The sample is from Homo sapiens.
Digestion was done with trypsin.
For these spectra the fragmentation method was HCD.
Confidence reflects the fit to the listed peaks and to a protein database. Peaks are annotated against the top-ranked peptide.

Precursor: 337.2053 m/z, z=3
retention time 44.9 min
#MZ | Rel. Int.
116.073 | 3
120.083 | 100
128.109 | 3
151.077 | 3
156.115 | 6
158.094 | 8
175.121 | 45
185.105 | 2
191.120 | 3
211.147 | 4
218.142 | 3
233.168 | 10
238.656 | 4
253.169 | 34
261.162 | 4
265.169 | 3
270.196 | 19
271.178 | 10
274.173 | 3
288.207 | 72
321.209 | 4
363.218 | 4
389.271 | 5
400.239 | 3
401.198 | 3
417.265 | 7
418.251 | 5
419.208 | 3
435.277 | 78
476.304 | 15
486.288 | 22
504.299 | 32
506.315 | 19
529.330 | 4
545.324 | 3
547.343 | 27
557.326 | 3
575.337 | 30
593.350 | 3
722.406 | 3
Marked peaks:
175.121 y1
288.207 y2
435.277 y3
218.142 y3++
506.315 y4
593.350 y5
270.196 b2
417.265 b3
504.299 b4
575.337 b5
722.406 b6
418.251 b7++
158.094 y1-NH3
271.178 y2-NH3
253.169 b2-NH3
400.239 b3-NH3
486.288 b4-H2O
557.326 b5-H2O
389.271 a3
476.304 a4
547.343 a5
233.168 internal FL-CO
261.162 internal FL
120.083 imm. F
Best hit: LRFSAFLR [secure, 99%]
Monoisotopic mass: 1008.5869 Da
Precursor mass error: +7.1 ppm
Explained intensity: 91%
Cleavages seen: 6 of 7
Source protein: Nuclear factor NF-kappa-B p100 subunit (NFKB2, Q00653)
Protein positions: 192-199
Taxon: Homo sapiens
Residues whose order the peaks leave open: L1-R2